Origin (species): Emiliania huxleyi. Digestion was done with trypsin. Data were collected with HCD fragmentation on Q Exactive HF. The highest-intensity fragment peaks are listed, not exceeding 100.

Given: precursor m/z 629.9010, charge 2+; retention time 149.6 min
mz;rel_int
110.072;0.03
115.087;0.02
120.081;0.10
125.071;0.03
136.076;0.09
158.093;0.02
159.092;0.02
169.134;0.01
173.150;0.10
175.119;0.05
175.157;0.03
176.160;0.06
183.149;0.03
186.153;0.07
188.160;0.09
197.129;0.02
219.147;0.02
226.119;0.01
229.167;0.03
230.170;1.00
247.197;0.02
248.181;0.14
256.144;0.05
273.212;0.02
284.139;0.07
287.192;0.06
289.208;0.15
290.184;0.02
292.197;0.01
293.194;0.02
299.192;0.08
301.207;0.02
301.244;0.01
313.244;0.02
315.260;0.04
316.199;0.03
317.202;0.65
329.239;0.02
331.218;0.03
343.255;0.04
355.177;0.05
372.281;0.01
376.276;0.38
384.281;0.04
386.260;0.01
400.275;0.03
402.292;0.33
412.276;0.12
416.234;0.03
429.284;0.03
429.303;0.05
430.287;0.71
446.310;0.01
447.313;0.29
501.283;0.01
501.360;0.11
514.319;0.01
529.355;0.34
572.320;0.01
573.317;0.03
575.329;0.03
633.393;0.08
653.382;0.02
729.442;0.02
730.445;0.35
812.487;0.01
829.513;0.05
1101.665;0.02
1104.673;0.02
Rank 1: (+229.16)-SIVPWAK(+229.16) (0.99)
Modifications: a TMT 6/10/11-plex tag on the N-terminus and a TMT 6/10/11-plex tag on K7; Precursor mass error: +1.9 ppm; Matched intensity: 74%; Bond coverage: 6 of 6; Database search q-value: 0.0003; Order not fixed by the main ion series: none
Fragment ions: 376.276 [y1+], 447.313 [y2+], 633.393 [y3+], 730.445 [y4+], 829.513 [y5+], 317.202 [b1+], 430.287 [b2+], 529.355 [b3+], 812.487 [b5+], 429.303 [y2-H2O+], 412.276 [b2-H2O+], 289.208 [a1+], 402.292 [a2+], 501.360 [a3+], 169.134 [int(VP-CO)], 197.129 [int(VP)], 256.144 [int(PW-CO)], 284.139 [int(PW)], 355.177 [int(PWA)], 159.092 [imm. W], 230.170 [cleaved tag]